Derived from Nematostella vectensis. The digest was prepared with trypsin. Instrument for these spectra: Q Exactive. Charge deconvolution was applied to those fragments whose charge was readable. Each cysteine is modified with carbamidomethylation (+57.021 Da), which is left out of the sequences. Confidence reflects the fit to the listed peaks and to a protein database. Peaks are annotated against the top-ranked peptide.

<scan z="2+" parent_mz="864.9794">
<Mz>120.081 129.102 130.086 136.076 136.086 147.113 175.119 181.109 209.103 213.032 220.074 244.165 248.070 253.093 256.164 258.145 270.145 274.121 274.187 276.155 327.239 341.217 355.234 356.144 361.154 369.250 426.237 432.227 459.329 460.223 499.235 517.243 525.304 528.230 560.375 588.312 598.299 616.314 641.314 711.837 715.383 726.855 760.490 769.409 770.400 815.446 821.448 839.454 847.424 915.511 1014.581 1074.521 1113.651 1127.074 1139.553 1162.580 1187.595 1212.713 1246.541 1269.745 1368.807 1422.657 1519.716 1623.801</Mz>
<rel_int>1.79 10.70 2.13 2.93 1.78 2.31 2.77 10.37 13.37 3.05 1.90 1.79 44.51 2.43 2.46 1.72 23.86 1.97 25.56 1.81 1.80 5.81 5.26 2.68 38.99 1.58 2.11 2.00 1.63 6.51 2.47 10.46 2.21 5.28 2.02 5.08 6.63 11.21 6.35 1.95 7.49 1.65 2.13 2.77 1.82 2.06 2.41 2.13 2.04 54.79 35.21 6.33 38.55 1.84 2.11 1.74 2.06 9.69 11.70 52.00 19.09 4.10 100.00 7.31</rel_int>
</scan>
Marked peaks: 915.51 y8 | 1269.75 y12 | 248.07 b2 | 361.15 b3 | 1113.65 y10 | 1014.58 y9 | 1368.81 y13 | 616.31 b6 | 129.10 y1-H2O | 517.24 b5 | 1212.71 y11 | 715.38 b7 | 598.30 b6-H2O | 460.22 b4 | 641.31 internal PEETAL | 528.23 internal PEETA | 355.23 internal VGVV | 356.14 internal PEE | 499.24 b5-H2O | 256.16 internal VGV | 147.11 y1 | 130.09 y1-NH3 | 560.38 y5 | 432.23 a4 | 274.12 internal CI | 220.07 a2 | 459.33 y4 | 369.25 internal IVGV
Call: SCIVGVVVPEETALKK (prob. 99%)
Molecular formula: C76H133N19O24S; Precursor error: -2.8 ppm; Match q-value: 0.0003; Residues the ladder does not order: S1-C2, P9-E11, A13-K15